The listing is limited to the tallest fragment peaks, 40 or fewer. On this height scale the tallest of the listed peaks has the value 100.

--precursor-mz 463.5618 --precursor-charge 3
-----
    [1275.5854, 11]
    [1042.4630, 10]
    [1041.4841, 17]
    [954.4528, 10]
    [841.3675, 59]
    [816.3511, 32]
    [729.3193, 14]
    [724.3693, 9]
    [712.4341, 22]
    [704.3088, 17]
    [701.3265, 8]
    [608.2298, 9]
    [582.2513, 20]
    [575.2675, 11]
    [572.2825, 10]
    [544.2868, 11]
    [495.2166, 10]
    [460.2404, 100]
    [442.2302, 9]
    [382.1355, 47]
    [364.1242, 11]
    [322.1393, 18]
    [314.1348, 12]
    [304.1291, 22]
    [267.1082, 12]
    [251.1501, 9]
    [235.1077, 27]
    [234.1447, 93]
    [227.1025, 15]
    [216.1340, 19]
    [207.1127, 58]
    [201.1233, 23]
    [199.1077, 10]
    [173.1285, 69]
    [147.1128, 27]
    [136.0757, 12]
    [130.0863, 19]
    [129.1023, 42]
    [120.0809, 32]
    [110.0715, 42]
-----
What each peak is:
y1 147.1128
y2 234.1447
y4 460.2404
y5 575.2675
y6 704.3088
y7 841.3675
y8 954.4528
y9 1041.4841
y11 1275.5854
b2 201.1233
y1-H2O 129.1023
y1-NH3 130.0863
y2-H2O 216.1340
y4-H2O 442.2302
a2 173.1285
internal-PE-CO 199.1077
internal-SF-CO 207.1127
internal-PE 227.1025
internal-SF 235.1077
internal-LH 251.1501
internal-HE 267.1082
internal-SFS-H2O 304.1291
internal-PES 314.1348
internal-SFS 322.1393
internal-HED-H2O 364.1242
internal-HED 382.1355
internal-LHED 495.2166
immonium H 110.0715
immonium F 120.0809
Ranking:
1. ISFSLHEDPESK (0.99)
Modified residues: none | Share of listed intensity explained: 84% | Bond coverage: 10 of 11 | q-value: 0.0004 | Stretches of unproven order: P9-E10

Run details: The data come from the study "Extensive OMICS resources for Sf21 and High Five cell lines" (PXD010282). The study covers Spodoptera frugiperda and Trichoplusia ni. Experimental condition: strain: Sf21; material: cells; extract: tryptic peptides, high pH reversed-phase prefractionated; method: MaxQuant Andromeda peak list, HCD FTMS. The peptides result from digestion with trypsin. Where isotope peaks gave a fragment's charge, it was converted to its singly charged m/z.